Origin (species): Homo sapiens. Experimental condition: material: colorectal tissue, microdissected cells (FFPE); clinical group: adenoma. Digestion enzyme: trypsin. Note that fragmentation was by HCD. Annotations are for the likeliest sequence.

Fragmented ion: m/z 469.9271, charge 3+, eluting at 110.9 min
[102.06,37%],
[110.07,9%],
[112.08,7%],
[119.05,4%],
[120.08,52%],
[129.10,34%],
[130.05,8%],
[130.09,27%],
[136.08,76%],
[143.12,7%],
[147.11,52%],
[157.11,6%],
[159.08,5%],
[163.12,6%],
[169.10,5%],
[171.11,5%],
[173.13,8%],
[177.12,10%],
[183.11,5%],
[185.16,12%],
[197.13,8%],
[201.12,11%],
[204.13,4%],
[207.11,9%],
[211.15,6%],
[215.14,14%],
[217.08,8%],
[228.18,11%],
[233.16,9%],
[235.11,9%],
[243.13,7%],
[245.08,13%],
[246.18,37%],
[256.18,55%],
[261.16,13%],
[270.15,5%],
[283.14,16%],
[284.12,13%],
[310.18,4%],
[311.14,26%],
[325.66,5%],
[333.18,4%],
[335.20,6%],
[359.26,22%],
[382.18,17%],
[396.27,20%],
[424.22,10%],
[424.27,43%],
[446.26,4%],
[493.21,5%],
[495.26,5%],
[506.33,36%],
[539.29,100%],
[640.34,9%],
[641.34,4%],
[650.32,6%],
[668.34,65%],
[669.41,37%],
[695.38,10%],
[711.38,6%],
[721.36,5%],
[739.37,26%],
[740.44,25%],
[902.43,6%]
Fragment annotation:
- imm(E), 102.06
- b2-NH3²⁺, 120.08
- y1-H2O, 129.10
- y1-NH3, 130.09
- imm(Y), 136.08
- y1, 147.11
- int(PA), 169.10
- b3²⁺, 177.12
- int(VP), 197.13
- int(AY-CO), 207.11
- int(DE-CO), 217.08
- a2, 228.18
- int(FI-CO), 233.16
- int(AY), 235.11
- int(DE), 245.08
- y2, 246.18
- b2, 256.18
- int(FI), 261.16
- b5²⁺, 270.15
- int(YF-CO), 283.14
- int(PAD), 284.12
- int(YF), 311.14
- b6-H2O²⁺, 325.66
- y5²⁺, 335.20
- y3, 359.26
- int(AYF), 382.18
- a4, 396.27
- int(YFI), 424.22
- b4, 424.27
- int(AYFI), 495.26
- y4, 506.33
- b5, 539.29
- a6, 640.34
- b6-H2O, 650.32
- b6, 668.34
- a7, 711.38
- b7-H2O, 721.36
- b7, 739.37
- b8, 902.43
Possible identities:
  RVPADEAYFIVK, 0.99
Mods: none | Formula: C66H102N16O18 | Monoisotopic mass: 1406.7558 Da | Cleavages seen: 10 of 11 | Source protein: FERM, ARHGEF and pleckstrin domain-containing protein 2 (FARP2, O94887) | Precursor neutral mass: 1406.759 Da | Order not shown by the fragments: R1-V2